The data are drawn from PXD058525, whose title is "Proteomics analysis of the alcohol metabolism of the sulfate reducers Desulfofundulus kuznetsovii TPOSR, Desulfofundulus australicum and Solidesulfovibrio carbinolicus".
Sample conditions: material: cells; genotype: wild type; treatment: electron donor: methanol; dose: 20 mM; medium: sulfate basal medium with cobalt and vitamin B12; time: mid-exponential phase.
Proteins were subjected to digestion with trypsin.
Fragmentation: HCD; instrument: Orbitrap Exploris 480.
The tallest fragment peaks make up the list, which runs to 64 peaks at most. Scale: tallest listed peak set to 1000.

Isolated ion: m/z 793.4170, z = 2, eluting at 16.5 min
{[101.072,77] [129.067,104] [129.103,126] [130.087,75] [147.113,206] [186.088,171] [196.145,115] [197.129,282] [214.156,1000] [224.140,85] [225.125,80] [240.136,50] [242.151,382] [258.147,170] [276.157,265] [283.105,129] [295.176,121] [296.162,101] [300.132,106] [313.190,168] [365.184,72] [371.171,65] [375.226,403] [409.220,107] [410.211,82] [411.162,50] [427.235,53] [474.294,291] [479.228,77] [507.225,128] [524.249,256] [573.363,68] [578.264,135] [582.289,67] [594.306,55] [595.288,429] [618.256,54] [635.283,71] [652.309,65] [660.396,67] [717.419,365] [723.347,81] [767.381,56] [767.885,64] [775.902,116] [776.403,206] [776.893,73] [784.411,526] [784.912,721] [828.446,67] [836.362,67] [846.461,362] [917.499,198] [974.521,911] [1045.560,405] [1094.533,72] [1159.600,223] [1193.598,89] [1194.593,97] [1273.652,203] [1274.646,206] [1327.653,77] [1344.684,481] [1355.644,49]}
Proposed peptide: QIANNAGAEGSVVVEK
Confidence in the match: confident
Modifications: none; Elemental formula: C66H112N20O25; Monoisotopic mass: 1584.8107 Da; Explained intensity: 84%; Cleavages seen: 14 of 15; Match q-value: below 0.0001; Order taken from the database: Q1-I2
Ions assigned: 101.07 [a1], 129.07 [int(AG)], 129.10 [y1-H2O], 130.09 [y1-NH3], 147.11 [y1], 186.09 [int(AN)], 214.16 [a2], 224.14 [b2-H2O], 225.13 [b2-NH3], 242.15 [b2], 258.15 [y2-H2O], 276.16 [y2], 295.18 [b3-H2O], 296.16 [b3-NH3], 300.13 [int(ANN)], 313.19 [b3], 371.17 [int(ANNA)], 375.23 [y3], 409.22 [b4-H2O], 427.24 [b4], 474.29 [y4], 524.25 [b5-NH3], 573.36 [y5], 594.31 [b6-H2O], 595.29 [b6-NH3], 652.31 [b7-NH3], 660.40 [y6], 717.42 [y7], 723.35 [b8-NH3], 784.41 [prec-H2O(2+)], 784.91 [prec-H2O(2+) M+1], 828.45 [y8-H2O], 846.46 [y8], 917.50 [y9], 974.52 [y10], 1045.56 [y11], 1094.53 [b12-H2O], 1159.60 [y12], 1193.60 [b13-H2O], 1194.59 [b13-NH3], 1273.65 [y13], 1274.65 [y13 M+1], 1327.65 [y14-NH3], 1344.68 [y14]